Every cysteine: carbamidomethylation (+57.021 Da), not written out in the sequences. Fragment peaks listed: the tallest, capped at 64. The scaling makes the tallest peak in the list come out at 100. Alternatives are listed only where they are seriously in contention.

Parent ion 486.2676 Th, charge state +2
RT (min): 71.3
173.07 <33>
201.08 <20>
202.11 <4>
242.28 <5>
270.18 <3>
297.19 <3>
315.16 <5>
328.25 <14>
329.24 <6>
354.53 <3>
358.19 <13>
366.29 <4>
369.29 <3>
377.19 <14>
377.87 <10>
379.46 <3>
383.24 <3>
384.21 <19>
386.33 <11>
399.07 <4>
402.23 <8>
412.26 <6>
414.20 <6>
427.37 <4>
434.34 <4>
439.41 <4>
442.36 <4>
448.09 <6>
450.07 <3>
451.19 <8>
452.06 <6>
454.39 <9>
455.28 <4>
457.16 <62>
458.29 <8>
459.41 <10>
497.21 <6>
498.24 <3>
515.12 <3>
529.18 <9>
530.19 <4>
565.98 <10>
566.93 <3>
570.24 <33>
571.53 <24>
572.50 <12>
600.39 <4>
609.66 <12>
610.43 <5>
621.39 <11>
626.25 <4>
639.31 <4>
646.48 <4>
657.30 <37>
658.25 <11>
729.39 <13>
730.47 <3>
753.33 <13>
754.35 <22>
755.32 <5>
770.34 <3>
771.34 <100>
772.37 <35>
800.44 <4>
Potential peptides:
#1 SLNSIEFR(+6.02), confident, 99%
Mods: a heavy SILAC label on R8
Calculated monoisotopic mass: 970.5179 Da
Mass error: +2.8 ppm
Bond coverage: 5 of 7
From protein: DNA-dependent protein kinase catalytic subunit (PRKDC, P78527)
Peak identities: a2 = 173.07, b2 = 201.08, b3-H2O = 297.19, b3 = 315.16, y2 = 328.25, y6-H2O(2+) = 377.19, b4-H2O = 384.21, y6(2+) = 386.33, b4 = 402.23, y3 = 457.16, y3 iso1 = 458.29, b5-H2O = 497.21, y4 = 570.24, b6-H2O = 626.25, y5-H2O = 639.31, y5 = 657.30, y5 iso1 = 658.25, y6-H2O = 753.33, y6-NH3 = 754.35, y6-NH3 iso1 = 755.32, y6 = 771.34, y6 iso1 = 772.37

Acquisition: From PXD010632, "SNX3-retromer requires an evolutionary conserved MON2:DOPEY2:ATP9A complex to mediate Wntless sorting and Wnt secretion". Biological source: Homo sapiens. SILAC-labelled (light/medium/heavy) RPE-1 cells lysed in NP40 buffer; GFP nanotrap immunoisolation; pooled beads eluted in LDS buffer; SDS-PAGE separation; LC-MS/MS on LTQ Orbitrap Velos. The sample: strain: RPE-1; material: cell lysate; extract: GFP nanotrap immunoprecipitation; silac channels: GFP (light), GFP-SNX3 (medium), GFP-SNX12 (heavy). The digestion used trypsin. Fragmentation: CID; instrument: LTQ Orbitrap Velos. Low-resolution MS/MS; allow 0.5 m/z on fragment masses.